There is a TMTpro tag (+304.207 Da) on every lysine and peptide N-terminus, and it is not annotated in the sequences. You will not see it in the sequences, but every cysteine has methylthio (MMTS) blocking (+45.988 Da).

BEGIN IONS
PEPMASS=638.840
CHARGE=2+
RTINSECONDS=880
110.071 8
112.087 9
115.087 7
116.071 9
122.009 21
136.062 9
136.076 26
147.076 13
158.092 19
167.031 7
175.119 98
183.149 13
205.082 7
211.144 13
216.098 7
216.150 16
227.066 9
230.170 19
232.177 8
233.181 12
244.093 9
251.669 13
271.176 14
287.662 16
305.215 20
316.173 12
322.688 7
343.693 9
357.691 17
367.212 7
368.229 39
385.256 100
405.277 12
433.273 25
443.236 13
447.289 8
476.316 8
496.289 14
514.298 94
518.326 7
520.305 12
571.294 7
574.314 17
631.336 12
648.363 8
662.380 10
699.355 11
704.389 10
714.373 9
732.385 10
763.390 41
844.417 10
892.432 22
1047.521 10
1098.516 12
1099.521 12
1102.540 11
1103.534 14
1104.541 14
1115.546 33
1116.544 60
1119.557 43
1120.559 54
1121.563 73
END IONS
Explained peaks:
m/z 175.119: y1 +R
m/z 385.256: y3 +PL
m/z 514.298: y4 +E
m/z 844.417: y7 +SQD
m/z 433.273: b1 +Q
m/z 520.305: b2 +S
m/z 648.363: b3 +Q
m/z 763.390: b4 +D
m/z 892.432: b5 +E
m/z 158.092: y1-NH3
m/z 271.176: y2-NH3
m/z 368.229: y3-NH3
m/z 496.289: y4-H2O
m/z 631.336: b3-NH3
m/z 405.277: a1
m/z 183.149: internal-PL-CO
m/z 211.144: internal-PL
m/z 216.098: internal-SQ
m/z 244.093: internal-QD
m/z 112.087: immonium R-NH3
m/z 305.215: whole tag
Possible identities:
1. QSQDEPLR: 0.99
Mods: only the fixed ones
Monoisotopic mass: 1275.6744 Da
Explained intensity: 46%
Bond coverage: 6 of 7
Source protein: TAR DNA-binding protein 43 (TARDBP, Q13148)
Position in protein: 182-189
Precursor neutral mass: 1275.665 Da
Stretches of unproven order: P6-L7

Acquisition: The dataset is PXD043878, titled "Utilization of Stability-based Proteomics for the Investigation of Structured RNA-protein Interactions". The sample was taken from Homo sapiens. The sample: strain: LNCaP; material: nuclear lysate. The peptides result from digestion with trypsin. Spectra from Orbitrap Exploris 480, fragmentation method HCD.